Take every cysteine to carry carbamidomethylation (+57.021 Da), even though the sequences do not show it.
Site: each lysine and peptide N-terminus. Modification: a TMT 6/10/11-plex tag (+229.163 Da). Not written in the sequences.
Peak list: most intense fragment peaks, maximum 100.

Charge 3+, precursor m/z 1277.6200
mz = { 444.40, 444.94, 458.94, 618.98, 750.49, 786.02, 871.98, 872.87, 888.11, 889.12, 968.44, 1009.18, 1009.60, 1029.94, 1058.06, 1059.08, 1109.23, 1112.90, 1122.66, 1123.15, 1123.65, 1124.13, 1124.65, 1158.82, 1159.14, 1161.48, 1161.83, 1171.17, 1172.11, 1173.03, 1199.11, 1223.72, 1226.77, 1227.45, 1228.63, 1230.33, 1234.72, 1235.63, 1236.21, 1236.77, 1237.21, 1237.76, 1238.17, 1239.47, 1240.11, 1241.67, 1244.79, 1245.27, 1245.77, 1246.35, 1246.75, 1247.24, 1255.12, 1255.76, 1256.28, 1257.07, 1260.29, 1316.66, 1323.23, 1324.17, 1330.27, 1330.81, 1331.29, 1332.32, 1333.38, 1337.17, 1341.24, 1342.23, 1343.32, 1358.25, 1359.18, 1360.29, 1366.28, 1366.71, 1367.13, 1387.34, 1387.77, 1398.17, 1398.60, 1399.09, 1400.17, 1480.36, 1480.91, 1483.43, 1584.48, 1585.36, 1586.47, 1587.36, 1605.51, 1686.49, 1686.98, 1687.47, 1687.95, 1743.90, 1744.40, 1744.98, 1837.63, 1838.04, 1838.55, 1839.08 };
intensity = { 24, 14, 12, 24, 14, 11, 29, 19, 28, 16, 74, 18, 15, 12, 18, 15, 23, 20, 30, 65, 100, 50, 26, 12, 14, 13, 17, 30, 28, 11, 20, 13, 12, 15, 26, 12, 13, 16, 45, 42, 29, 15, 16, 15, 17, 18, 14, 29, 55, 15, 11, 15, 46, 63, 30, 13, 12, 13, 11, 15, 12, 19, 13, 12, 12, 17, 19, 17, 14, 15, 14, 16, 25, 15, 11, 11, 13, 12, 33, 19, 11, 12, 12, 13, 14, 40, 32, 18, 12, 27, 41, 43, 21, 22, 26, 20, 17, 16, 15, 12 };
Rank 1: NDYSYWLSTPEPMPMSMAPITGEN(deam)IRPFISR [35%]
Labelled peaks:
458.94 → b2
618.98 → y5
871.98 → b5
872.87 → b5 isotope
888.11 → y7
889.12 → y7 isotope
1009.18 → y18++
1058.06 → b6
1059.08 → b6 isotope
1123.65 → y20++
1171.17 → b7
1236.21 → y22++
1330.81 → y24++
1387.34 → y25++
1480.36 → y26++
1483.43 → y13-NH3
1585.36 → b11
1586.47 → b11 isotope
1686.98 → y29++
1744.40 → y30++

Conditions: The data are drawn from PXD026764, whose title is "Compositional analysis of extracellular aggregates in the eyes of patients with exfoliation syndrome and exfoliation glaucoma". Sample source (organism): Homo sapiens. Capsules decellularized, lysed in SDS, S-trap trypsin digestion, TMT 11-plex labeling, pH 9 reversed-phase step elution by ACN percentage, then low-pH C18 nanoLC on Orbitrap Fusion with MS3 reporter detection. The sample: material: lens capsule; fraction: 29% acetonitrile elution step. Peptides were generated by digestion with trypsin. Mass spectrometer: Orbitrap Fusion. Fragmentation method: CID. The fragment scans are low resolution (about ±0.5 m/z).